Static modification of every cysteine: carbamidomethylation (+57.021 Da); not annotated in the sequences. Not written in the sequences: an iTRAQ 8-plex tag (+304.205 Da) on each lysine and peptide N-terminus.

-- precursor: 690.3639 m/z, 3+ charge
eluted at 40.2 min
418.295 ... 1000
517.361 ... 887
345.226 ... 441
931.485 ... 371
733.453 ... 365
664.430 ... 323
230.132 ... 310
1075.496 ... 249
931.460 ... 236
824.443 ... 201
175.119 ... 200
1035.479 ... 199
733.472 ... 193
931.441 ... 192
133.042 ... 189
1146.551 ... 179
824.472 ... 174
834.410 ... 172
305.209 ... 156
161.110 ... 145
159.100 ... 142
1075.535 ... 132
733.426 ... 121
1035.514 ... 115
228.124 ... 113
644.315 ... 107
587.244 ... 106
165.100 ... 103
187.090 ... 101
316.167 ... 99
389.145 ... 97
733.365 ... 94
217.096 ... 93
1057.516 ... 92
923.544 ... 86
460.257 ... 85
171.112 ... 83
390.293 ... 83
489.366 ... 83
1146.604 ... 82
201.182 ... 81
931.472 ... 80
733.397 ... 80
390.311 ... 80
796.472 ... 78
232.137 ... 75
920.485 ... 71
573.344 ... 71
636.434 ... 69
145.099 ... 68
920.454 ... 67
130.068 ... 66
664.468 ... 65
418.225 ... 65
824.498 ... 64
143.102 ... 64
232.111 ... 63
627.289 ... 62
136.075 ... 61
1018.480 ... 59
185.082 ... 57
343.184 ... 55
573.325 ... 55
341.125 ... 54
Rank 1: LVFCVAGSPTCLDIGR, probability 0.99
Molecular formula: C83[13C]7H149N24[15N]O26S2
Theoretical neutral mass: 2068.0752 Da
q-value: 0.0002
Protein match: Uncharacterized protein (Ahy_B05g074262, A0A444YYD4)
Protein positions: 153-168
Organism: Arachis hypogaea
Precursor neutral mass: 2068.070 Da
Fragment assignments:
133.042: imm C(cam)
171.112: int. VA
175.119: y1
232.137: y2
345.226: y3
418.295: b1
460.257: y4
489.366: a2
517.361: b2
573.344: y5
636.434: a3
664.430: b3
733.365: y6
796.472: a4
824.472: b4
834.410: y7
923.544: b5
931.472: y8
1018.480: y9
1057.516: y10-H2O
1075.535: y10
1146.551: y11

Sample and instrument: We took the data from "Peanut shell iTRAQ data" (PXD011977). Source organism: Arachis hypogaea. Recorded for this sample: run type: fraction series; material: shell; extract: high-pH reversed-phase peptide fraction; itraq channels: mixed treatment conditions. The proteins were cleaved with trypsin. Spectra were acquired on TripleTOF 5600.